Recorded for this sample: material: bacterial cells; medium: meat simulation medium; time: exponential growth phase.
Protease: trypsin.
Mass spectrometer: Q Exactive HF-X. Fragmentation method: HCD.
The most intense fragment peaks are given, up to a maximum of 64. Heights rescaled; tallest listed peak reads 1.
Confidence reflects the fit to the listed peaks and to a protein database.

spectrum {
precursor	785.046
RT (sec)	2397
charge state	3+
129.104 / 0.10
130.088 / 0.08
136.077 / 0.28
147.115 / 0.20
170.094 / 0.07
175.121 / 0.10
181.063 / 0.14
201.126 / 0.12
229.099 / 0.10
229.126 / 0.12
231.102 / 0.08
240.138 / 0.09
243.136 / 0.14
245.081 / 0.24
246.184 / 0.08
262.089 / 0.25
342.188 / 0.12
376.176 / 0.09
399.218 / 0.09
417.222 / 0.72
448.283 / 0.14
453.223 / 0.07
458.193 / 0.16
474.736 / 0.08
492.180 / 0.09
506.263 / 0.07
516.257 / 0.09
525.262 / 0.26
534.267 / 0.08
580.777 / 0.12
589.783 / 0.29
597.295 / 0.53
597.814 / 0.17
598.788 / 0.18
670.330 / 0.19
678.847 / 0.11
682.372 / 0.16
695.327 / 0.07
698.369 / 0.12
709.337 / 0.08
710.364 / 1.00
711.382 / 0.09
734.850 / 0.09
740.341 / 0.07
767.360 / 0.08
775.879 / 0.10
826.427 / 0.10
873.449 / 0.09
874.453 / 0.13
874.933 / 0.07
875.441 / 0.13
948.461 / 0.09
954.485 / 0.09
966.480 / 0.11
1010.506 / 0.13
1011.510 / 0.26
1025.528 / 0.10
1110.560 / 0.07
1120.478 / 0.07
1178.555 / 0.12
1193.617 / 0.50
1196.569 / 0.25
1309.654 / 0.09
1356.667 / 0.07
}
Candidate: NM(+15.99)TEIYSAAYPAAQQGEISHR (prob. 0.99)
Elemental formula: C100H153N29O35S; Calculated monoisotopic mass: 2352.0805 Da; Share of listed intensity explained: 23%; Bond coverage: 11 of 20; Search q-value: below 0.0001; Observed mass: 2352.116 Da; Order not fixed by the main ion series: N1-M2, T3-E4, Y6-A9, P11-A12, G16-I18, S19-H20
Matched peaks: 175.121 y1+, 399.218 y3+, 698.369 y6+, 826.427 y7+, 954.485 y8+, 1025.528 y9+, 1193.617 y11+, 1356.667 y12+, 678.847 y12++, 874.933 y16++, 262.089 b2+, 492.180 b4+, 670.330 y12-NH3++, 240.138 internal PAA, 136.077 Y immonium, 875.441 y16++ 13C
Probable co-eluting peptide: VENDVHYFDTTVK (2+), giving 147.115 y1+, 246.184 y2+, 448.283 y4+, 458.193 b4+, 873.449 y7+, 1010.506 y8+